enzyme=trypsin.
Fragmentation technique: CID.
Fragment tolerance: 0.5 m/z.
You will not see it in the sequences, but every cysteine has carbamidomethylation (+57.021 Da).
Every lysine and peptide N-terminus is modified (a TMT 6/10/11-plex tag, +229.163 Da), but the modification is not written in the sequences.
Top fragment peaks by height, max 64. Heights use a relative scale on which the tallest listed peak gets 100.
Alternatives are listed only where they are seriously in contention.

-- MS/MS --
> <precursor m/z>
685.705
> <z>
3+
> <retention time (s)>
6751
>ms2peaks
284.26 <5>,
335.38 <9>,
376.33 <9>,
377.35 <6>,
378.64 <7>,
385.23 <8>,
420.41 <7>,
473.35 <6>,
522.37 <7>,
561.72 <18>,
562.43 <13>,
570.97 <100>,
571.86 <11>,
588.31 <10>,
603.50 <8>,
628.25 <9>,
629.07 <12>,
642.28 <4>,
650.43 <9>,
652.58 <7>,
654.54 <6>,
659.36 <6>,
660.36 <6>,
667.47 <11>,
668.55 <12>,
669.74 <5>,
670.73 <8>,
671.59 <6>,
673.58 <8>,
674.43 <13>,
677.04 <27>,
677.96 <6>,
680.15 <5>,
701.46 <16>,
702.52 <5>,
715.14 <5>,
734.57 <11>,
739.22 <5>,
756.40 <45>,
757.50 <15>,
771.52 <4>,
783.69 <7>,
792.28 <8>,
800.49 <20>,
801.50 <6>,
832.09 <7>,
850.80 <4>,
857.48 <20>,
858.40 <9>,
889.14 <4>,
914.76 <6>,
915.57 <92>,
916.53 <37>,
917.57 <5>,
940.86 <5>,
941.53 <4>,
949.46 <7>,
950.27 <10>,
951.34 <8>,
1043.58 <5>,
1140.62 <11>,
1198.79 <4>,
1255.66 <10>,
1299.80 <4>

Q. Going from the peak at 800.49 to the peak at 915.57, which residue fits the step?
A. The spacing of 115.08 matches aspartate (D), whose residue mass is 115.03.

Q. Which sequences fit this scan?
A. FPNLVDPWTPHLYAR - confident

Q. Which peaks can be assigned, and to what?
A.
570.97 y9++
915.57 b6
756.40 y6
916.53 b6 iso1
800.49 b5
857.48 y7
701.46 b4
757.50 y6 iso1
1140.62 y9
734.57 y12++
588.31 b3
1255.66 y10
650.43 b9++
628.25 y10++
858.40 y7 iso1
801.50 b5 iso1
659.36 y5
702.52 b4 iso1
1043.58 y8
1198.79 b8
1299.80 b9

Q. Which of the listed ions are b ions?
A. b3, b4, b5, b6, b8 and b9.

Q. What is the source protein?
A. Condensin complex subunit 1 (NCAPD2, Q15021), residues 1086 to 1100.

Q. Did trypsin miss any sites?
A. No missed cleavages.